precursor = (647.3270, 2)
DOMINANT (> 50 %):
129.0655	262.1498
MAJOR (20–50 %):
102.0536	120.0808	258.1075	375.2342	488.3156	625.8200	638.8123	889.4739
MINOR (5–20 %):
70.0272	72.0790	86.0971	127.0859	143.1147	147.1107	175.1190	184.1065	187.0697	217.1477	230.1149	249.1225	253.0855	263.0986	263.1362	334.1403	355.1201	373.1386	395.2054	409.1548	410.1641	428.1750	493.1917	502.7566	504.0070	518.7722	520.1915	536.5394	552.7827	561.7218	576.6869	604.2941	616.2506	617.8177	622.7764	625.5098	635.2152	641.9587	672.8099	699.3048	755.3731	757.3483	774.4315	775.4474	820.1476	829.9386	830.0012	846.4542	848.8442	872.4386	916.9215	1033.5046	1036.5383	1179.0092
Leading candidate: AGEFDDK(carb)LISR, probability 0.90
Modifications: carbamylation on K7
Molecular formula: C55H88N16O20
Mass error: +2.6 ppm
Intensity explained: 51%
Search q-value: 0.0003
Stretches of unproven order: A1-G2, D5-K7
Fragment annotation: y1 at 175.1190, y2 at 262.1498, y3 at 375.2342, y4 at 488.3156, y7 at 889.4739, y8 at 1036.5383, y8++ at 518.7722, b2 at 129.0655, b3 at 258.1075, y7-NH3 at 872.4386, a3 at 230.1149, precursor-NH3++ at 638.8123, GE internal at 187.0697, GEF internal at 334.1403, L/I immonium at 86.0971, E immonium at 102.0536, F immonium at 120.0808

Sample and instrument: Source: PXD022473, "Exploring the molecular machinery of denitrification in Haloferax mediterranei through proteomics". Sample species: Haloferax mediterranei ATCC 33500. For digestion, trypsin was used. Fragmentation mode: CID.